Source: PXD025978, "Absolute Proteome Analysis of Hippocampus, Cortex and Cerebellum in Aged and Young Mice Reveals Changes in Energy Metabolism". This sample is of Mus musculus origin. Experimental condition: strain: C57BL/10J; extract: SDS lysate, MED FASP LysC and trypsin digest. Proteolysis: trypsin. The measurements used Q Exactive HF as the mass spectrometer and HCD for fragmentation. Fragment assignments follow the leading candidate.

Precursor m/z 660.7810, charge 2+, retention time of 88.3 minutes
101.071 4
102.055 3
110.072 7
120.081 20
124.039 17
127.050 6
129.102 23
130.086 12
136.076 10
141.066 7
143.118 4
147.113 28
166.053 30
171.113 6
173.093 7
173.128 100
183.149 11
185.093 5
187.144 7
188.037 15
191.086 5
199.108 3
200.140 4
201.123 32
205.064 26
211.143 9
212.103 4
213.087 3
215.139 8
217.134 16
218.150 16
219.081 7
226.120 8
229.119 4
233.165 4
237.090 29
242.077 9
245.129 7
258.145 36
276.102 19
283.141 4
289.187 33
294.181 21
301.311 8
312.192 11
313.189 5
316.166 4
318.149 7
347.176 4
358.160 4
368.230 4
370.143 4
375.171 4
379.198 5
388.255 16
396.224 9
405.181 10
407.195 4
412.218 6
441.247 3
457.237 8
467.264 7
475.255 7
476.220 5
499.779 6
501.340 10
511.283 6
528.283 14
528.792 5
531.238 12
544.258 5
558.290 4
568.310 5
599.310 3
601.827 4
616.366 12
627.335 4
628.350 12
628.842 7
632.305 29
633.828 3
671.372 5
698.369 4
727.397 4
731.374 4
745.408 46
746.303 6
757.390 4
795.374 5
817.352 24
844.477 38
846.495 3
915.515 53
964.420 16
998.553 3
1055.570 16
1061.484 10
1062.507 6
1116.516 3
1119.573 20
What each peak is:
147.113 → y(1)+ +K
294.181 → y(2)+ +F
441.247 → y(3)+ +F
544.258 → y(4)+ +C
817.352 → y(7)+ +ASD
964.420 → y(8)+ +F
1061.484 → y(9)+ +P
531.238 → y(9)++
129.102 → y(1)-H2O+
130.086 → y(1)-NH3+
127.050 → b(2)-H2O+
242.077 → b(3)-H2O+
120.081 → Imm-F
Possible peptides: {"GSDPFASDCFFK": "probable, 90%"}
Modified residues: none
Calculated monoisotopic mass: 1319.5492 Da
Matched intensity: 16%
Bonds covered: 7 of 11
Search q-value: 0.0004
Protein match: Epidermal growth factor receptor substrate 15 (Eps15, P42567)
Organism: Mus musculus
Precursor neutral mass: 1319.547 Da
Likely interfering peptide: SLGM[Oxidation]AVEDLVAAK [z=2] - b(2)+ 201.123, y(2)+ 218.150, b(3)+ 258.145, y(3)+ 289.187, y(4)+ 388.255, b(4)+ 405.181, y(5)+ 501.340, y(6)+ 616.366, y(7)+ 745.408, y(8)+ 844.477, y(9)+ 915.515, y(11)+ 1119.573